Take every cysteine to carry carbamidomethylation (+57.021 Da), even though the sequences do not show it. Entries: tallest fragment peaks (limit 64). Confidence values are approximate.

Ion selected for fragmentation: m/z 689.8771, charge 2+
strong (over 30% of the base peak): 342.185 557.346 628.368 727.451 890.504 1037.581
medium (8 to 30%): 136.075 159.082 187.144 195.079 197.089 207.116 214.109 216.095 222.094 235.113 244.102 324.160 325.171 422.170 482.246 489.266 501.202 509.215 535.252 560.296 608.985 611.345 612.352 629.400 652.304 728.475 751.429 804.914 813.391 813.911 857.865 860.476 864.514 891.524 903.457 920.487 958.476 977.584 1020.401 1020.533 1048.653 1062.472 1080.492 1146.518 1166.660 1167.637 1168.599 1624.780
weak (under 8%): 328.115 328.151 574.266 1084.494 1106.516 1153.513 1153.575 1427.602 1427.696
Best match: VNQFYVAPTALR - confident
Mods: none; Formula: C64H99N17O17; Theoretical neutral mass: 1377.7405 Da; Precursor error: -0.6 ppm; Intensity explained: 34%; Cleavages seen: 6 of 11; Precursor neutral mass: 1377.740 Da
Ion assignments: y(7)+ at 727.451, y(8)+ at 890.504, y(5)+ at 557.346, y(9)+ at 1037.581, y(6)+ at 628.368, b(5)+ at 652.304, immonium Y at 136.075, b(2)-NH3+ at 197.089, y(6)-NH3+ at 611.345, b(9)+ at 1020.533

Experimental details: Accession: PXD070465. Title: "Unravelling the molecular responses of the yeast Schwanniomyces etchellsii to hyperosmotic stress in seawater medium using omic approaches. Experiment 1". Proteins were subjected to digestion with trypsin. Instrument = TripleTOF 6600+.